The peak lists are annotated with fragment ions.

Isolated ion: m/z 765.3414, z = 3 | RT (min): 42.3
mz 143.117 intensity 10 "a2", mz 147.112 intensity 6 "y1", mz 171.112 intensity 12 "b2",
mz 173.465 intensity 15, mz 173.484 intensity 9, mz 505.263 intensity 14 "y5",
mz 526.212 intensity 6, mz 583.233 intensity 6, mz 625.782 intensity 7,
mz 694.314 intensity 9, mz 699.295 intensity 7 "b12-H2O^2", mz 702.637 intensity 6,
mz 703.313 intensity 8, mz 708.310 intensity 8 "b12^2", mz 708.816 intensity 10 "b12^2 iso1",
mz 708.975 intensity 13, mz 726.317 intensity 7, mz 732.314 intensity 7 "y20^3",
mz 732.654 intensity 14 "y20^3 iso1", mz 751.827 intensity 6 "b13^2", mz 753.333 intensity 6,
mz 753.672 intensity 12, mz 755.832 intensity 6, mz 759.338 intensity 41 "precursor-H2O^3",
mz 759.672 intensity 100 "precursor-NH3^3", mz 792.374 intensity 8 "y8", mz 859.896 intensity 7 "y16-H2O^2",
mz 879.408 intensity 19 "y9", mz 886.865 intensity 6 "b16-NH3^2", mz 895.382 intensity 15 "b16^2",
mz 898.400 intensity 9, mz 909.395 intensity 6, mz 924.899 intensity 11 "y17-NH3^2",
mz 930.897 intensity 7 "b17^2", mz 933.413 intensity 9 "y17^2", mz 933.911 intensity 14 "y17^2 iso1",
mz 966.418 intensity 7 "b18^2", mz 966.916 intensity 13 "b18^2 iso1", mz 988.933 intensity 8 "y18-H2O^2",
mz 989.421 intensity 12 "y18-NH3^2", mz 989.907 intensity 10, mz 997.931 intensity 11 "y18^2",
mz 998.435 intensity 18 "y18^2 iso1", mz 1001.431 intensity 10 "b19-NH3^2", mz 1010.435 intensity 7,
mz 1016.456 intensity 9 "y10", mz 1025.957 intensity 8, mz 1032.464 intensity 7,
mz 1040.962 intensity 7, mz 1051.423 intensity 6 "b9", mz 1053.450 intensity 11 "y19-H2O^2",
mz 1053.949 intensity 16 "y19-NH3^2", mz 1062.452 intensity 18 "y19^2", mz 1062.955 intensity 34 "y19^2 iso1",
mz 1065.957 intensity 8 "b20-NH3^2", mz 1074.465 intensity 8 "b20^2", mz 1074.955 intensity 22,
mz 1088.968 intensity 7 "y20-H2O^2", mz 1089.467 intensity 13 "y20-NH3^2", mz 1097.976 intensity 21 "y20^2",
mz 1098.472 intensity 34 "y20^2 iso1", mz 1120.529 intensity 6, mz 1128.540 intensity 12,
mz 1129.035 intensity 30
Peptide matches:
1. VAEEEQVLDNLHSATDAASEK + a calcium ion in place of two protons (+37.947 Da) (site open), strong
From protein: Reticulon-like protein (rtn1, B6JZ25) | Location: 17-37 | Species: Schizosaccharomyces japonicus

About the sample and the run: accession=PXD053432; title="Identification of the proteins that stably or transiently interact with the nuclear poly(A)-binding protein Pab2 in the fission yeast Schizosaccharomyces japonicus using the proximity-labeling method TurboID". Species: Schizosaccharomyces japonicus. The enzyme used for digestion was trypsin. MS2 spectra: HCD, acquired on Orbitrap Fusion.